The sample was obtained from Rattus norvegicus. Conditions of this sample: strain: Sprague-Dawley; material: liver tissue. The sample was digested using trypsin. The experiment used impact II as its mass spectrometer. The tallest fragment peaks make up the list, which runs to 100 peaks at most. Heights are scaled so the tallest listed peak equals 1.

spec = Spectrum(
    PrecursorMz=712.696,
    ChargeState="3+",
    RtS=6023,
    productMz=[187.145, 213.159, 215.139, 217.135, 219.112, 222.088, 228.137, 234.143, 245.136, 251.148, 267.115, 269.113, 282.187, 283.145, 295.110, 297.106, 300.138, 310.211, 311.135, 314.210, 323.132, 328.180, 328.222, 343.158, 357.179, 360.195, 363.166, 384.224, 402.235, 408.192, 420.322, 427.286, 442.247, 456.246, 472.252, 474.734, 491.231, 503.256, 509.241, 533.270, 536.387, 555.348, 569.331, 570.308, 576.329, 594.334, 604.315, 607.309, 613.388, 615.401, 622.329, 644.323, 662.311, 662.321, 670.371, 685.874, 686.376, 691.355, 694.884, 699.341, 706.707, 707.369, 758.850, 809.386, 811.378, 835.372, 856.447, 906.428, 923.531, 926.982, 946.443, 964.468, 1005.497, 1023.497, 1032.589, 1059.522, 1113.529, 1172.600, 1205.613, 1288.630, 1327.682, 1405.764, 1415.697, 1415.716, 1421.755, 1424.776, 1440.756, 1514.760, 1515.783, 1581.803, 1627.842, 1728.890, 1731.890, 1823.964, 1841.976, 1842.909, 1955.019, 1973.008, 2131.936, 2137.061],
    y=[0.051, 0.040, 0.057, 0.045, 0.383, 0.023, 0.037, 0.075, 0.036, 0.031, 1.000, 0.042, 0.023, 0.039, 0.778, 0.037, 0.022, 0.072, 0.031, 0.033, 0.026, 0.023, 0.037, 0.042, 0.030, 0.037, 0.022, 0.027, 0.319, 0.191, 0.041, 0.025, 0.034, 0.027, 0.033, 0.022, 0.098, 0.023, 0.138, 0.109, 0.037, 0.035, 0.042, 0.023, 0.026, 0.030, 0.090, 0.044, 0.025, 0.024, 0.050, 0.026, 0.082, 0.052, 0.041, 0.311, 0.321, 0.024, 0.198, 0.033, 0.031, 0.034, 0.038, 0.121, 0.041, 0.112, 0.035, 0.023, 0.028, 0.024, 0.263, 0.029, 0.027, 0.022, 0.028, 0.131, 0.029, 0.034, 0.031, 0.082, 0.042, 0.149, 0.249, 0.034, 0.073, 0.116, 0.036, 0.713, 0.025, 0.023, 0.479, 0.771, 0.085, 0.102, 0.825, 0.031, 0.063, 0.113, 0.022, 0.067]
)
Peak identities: 234.143 y2; 402.235 y4; 533.270 y5; 662.321 y6; 809.386 y7; 946.443 y8; 1059.522 y9; 1172.600 y10; 644.323 y11++; 1415.697 y12; 1514.760 y13; 1627.842 y14; 1728.890 y15; 1841.976 y16; 1973.008 y17; 295.110 b2; 408.192 b3; 509.241 b4; 622.329 b5; 964.468 b8; 1327.682 b11; 384.224 y4-H2O; 699.341 y12-H2O++; 856.447 y15-NH3++; 1823.964 y16-H2O; 1955.019 y17-H2O; 491.231 b4-H2O; 604.315 b5-H2O; 267.115 a2; 594.334 a5; 706.707 p-H2O+++; 187.145 int LT-CO; 213.159 int IV; 215.139 int LT; 251.148 int LH; 300.138 int MPA; 310.211 int LTI-H2O; 328.222 int LTI; 343.158 int VQD; 456.246 int IVQD
Candidates: {"YMLTIVQDILHFEMPASK": 0.99}
Calculated mass: 2135.0795 Da | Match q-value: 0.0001 | Source protein: Microsomal triglyceride transfer protein large subunit (Mttp, D4A1W8) | Location: 574-591 | Species: Rattus norvegicus | Order taken from the database: P15-A16, S17-K18